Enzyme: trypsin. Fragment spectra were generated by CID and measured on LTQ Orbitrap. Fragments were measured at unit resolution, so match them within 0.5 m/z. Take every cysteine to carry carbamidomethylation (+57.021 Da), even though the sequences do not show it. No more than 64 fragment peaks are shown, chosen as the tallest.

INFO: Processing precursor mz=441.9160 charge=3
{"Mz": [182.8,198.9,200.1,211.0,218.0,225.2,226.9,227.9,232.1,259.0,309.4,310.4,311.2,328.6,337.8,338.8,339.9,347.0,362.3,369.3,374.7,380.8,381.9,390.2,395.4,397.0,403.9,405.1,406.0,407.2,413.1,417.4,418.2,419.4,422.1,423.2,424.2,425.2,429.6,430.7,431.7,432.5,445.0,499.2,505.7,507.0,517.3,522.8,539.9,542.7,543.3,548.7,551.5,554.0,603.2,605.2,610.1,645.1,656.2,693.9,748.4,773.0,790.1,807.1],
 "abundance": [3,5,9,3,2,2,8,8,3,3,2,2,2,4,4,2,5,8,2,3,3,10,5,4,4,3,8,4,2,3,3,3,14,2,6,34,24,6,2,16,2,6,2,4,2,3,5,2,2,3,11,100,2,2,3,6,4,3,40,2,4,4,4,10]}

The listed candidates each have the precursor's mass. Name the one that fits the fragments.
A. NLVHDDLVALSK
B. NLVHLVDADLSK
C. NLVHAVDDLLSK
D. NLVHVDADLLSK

Choice A (NLVHDDLVALSK). Matched b and y fragment ions: 12 for A, 10 for B, 8 for C and 9 for D.

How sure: 0.99
Labelled peaks: 347.0 = y3 | 418.2 = y4 | 517.3 = y5 | 430.7 = y8^2+ | 548.7 = y10^2+ | 227.9 = b2 | 807.1 = b7 | 200.1 = a2 | 419.4 = y4 isotope